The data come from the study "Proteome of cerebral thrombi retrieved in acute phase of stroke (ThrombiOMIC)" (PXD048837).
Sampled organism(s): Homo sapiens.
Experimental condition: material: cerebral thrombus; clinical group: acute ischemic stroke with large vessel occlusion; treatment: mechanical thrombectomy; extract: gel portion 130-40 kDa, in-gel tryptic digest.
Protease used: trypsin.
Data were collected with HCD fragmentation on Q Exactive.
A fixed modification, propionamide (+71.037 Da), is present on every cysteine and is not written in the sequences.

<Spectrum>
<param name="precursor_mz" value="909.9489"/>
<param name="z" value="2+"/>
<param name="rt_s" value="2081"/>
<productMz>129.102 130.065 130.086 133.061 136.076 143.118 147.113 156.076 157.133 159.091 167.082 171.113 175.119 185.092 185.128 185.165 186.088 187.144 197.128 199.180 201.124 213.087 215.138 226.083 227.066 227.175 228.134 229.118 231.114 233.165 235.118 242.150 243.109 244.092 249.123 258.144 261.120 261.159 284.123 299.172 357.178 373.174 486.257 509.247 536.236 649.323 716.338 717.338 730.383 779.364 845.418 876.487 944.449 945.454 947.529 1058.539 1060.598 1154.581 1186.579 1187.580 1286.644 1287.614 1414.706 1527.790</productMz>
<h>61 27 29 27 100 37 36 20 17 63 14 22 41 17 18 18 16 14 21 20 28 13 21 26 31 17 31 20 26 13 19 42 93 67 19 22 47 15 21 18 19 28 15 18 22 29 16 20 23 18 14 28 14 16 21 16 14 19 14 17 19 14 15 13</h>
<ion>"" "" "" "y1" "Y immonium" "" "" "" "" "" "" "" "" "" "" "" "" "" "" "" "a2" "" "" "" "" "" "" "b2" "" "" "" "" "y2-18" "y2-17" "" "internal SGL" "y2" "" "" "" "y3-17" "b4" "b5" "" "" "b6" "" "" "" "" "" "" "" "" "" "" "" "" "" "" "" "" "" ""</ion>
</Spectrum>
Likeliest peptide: IDSGLYLGSGYFTAIQN [90%]
Modifications: none
Molecular formula: C83H123N19O27
Monoisotopic mass: 1817.8836 Da
Bonds covered: 6 of 16
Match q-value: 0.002
Protein: Lactotransferrin (LTF, P02788)
Taxon: Homo sapiens
Cleavage: one end was not made by the enzyme
Residues whose order the peaks leave open: I1-D2, S3-G4, L7-I15